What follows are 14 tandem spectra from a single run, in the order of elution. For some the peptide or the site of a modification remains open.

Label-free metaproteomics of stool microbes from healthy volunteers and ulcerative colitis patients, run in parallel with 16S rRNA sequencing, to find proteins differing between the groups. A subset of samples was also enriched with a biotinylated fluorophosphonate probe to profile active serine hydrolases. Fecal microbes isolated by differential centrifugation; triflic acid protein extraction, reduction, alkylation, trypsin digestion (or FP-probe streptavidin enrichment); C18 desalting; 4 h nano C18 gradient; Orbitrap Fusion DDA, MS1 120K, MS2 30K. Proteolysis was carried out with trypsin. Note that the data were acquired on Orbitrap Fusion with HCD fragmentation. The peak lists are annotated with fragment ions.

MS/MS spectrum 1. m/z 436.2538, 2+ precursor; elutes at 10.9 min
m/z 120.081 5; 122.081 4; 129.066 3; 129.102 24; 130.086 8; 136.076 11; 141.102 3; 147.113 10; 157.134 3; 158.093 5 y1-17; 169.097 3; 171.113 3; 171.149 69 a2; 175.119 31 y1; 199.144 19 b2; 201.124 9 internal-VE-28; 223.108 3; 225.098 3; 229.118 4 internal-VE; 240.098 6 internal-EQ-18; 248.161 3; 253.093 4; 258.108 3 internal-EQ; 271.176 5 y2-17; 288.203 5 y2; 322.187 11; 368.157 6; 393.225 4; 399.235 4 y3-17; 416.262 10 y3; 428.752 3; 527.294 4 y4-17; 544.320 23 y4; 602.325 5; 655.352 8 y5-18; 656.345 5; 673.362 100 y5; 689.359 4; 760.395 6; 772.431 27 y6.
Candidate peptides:
- VVEQQIR - 98%
Precursor neutral mass: 870.493 Da
Order taken from the database: none

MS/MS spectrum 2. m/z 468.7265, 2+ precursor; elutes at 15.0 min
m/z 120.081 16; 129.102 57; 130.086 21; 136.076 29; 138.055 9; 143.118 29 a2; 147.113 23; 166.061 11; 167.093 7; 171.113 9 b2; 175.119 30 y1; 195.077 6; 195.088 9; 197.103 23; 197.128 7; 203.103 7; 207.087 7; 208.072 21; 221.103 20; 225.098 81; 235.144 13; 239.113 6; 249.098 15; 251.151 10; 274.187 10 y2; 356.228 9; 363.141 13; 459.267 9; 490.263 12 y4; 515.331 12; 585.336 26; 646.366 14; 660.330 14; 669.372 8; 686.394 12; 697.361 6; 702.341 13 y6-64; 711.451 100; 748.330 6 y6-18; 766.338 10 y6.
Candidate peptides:
- GIEM[Oxidation]SEVR - 75%
Precursor neutral mass: 935.438 Da

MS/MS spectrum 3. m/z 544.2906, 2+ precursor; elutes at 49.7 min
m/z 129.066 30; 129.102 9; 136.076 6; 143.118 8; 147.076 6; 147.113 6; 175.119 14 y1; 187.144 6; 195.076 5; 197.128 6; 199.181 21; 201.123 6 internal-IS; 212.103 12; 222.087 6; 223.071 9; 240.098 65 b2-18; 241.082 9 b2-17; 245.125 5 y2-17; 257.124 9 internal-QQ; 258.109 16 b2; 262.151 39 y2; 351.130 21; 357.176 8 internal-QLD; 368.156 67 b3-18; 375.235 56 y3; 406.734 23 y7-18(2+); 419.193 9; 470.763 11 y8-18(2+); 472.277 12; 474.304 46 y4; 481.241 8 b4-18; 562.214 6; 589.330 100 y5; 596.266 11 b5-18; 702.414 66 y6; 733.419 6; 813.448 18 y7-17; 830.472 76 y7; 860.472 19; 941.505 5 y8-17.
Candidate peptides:
- EQQLDVISR - 99%
Precursor neutral mass: 1086.567 Da
Order taken from the database: E1-Q2

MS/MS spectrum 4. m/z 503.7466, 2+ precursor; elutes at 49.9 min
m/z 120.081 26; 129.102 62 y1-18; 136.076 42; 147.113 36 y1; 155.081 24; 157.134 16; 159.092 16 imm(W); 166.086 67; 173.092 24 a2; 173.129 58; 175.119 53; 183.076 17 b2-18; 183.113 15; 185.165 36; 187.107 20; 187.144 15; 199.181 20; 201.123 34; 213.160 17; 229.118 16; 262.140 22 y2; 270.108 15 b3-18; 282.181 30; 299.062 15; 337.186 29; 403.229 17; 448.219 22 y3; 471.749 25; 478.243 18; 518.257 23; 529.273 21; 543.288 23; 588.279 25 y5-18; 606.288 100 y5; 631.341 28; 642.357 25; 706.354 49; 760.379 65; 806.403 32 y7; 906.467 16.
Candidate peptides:
- EASIGTWDK - 95%
Precursor neutral mass: 1005.479 Da
Order taken from the database: E1-A2, S3-I4, G5-T6

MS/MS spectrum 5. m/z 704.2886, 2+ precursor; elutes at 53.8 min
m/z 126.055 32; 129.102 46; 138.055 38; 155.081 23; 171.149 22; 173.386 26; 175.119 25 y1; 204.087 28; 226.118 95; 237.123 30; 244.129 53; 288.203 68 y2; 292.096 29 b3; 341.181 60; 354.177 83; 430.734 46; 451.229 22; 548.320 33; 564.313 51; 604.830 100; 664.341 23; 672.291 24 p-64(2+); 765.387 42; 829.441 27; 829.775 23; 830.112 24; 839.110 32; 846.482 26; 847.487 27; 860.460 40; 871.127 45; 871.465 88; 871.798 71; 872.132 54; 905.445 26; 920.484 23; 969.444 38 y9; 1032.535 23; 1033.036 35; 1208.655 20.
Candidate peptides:
- SGM[Oxidation]M[Oxidation]GMTGYGDLR - 70%
Precursor neutral mass: 1406.563 Da

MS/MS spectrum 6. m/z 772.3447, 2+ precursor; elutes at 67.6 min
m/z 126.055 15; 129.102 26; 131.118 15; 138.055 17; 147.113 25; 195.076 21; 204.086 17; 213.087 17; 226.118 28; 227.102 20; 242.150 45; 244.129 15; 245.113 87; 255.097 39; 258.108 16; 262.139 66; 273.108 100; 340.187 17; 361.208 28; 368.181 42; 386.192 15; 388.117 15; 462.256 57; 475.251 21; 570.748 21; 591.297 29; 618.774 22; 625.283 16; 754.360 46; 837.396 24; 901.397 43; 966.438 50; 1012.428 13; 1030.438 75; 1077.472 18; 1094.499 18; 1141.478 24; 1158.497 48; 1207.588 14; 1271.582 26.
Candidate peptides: unidentified
Precursor neutral mass: 1542.675 Da

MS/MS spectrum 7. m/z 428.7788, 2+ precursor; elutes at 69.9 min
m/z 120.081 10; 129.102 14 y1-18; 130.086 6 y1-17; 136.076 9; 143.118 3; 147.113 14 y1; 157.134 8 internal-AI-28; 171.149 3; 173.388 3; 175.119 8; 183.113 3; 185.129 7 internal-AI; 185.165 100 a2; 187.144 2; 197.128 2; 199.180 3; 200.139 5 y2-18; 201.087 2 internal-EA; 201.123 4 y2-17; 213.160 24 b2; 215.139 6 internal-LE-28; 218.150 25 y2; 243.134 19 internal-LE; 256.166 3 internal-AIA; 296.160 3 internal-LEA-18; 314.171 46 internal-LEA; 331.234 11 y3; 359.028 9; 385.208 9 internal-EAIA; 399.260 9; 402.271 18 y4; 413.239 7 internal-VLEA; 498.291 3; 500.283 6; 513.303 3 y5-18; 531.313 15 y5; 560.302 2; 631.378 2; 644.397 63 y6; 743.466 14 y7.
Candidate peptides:
- LVLEAIAK - 99%
Precursor neutral mass: 855.543 Da
Order taken from the database: none

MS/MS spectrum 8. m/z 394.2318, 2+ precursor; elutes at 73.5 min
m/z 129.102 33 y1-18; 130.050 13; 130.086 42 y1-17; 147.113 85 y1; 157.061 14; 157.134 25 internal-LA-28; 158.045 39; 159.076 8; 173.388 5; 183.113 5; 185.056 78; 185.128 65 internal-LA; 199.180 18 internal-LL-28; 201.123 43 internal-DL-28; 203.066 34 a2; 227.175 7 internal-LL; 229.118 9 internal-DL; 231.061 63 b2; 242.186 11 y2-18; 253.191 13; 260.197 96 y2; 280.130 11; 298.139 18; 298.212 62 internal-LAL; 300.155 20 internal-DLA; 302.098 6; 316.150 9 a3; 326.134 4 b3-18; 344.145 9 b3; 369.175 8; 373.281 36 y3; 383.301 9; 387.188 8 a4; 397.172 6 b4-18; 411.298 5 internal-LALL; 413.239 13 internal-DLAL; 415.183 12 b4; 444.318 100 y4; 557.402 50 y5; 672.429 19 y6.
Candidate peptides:
- DDLALLK - 45%
- DDIALLK - 45%
I/L variants: identical fragment masses.
Precursor neutral mass: 786.449 Da

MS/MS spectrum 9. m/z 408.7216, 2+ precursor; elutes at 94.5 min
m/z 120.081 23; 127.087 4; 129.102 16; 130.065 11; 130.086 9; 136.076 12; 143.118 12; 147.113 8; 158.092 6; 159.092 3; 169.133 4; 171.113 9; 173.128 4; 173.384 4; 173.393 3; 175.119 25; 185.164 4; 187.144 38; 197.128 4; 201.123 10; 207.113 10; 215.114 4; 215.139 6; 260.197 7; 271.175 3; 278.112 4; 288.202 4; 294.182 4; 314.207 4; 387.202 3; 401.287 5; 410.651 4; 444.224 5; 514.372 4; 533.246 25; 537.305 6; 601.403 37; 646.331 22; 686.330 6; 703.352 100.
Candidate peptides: unidentified
Precursor neutral mass: 815.429 Da

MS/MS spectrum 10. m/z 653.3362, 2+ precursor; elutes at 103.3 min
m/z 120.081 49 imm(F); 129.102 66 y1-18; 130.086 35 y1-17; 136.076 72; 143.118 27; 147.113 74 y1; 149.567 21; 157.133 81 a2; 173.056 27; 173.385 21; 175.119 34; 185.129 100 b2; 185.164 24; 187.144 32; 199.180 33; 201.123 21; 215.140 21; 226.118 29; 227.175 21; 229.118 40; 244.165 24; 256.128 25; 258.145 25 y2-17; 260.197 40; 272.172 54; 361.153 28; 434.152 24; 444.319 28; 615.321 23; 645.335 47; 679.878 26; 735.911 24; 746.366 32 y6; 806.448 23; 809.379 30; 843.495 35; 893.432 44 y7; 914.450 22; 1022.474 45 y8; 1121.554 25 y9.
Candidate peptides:
- ALVEFENLDQK - 90%
Precursor neutral mass: 1304.658 Da
Order taken from the database: A1-L2, E6-Q10

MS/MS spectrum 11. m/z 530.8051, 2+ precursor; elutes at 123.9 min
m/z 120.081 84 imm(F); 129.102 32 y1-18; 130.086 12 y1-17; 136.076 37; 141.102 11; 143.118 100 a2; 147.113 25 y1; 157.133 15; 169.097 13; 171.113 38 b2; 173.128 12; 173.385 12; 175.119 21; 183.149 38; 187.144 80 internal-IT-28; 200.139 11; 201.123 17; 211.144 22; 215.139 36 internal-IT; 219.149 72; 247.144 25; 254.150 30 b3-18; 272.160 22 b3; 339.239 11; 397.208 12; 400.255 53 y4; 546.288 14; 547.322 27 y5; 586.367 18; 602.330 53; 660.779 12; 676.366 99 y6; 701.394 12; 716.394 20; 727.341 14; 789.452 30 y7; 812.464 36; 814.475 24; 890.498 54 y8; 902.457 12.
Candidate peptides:
- GITIEFPGVK - 98%
Precursor neutral mass: 1059.596 Da
Order taken from the database: G1-I2, P7-V9

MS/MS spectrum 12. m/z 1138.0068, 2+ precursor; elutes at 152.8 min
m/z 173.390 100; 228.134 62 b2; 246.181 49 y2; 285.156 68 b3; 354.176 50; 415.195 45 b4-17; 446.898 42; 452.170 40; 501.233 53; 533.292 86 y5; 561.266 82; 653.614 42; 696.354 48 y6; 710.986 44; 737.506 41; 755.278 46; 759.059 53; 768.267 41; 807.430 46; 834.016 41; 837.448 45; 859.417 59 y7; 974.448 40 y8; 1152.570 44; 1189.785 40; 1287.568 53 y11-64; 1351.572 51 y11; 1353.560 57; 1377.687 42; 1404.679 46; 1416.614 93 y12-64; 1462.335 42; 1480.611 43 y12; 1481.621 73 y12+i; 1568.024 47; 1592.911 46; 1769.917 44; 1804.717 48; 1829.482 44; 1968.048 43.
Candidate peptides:
- INGFTYVETEM[Oxidation]DYYTGEVK - 98%
Precursor neutral mass: 2273.999 Da
Order taken from the database: I1-N2, F4-V7, T9-M11, T15-E17, V18-K19

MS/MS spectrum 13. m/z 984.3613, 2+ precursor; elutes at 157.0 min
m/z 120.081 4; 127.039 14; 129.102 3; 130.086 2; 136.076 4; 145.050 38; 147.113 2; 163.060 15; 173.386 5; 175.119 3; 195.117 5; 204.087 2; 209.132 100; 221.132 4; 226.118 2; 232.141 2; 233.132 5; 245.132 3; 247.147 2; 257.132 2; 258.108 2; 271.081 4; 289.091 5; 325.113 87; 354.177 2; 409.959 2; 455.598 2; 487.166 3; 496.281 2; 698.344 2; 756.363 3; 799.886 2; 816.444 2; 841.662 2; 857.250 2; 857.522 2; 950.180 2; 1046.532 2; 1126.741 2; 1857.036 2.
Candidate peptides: no reliable match
Precursor neutral mass: 1966.708 Da

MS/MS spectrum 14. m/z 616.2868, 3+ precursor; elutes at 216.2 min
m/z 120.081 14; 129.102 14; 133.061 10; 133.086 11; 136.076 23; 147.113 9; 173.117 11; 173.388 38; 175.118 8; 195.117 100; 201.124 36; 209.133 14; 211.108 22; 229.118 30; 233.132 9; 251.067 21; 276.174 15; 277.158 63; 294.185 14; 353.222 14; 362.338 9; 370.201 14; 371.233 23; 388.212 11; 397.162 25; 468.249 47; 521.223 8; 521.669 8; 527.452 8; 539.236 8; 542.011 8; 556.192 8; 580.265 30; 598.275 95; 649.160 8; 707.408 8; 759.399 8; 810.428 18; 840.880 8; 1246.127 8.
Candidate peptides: no reliable match
Precursor neutral mass: 1845.839 Da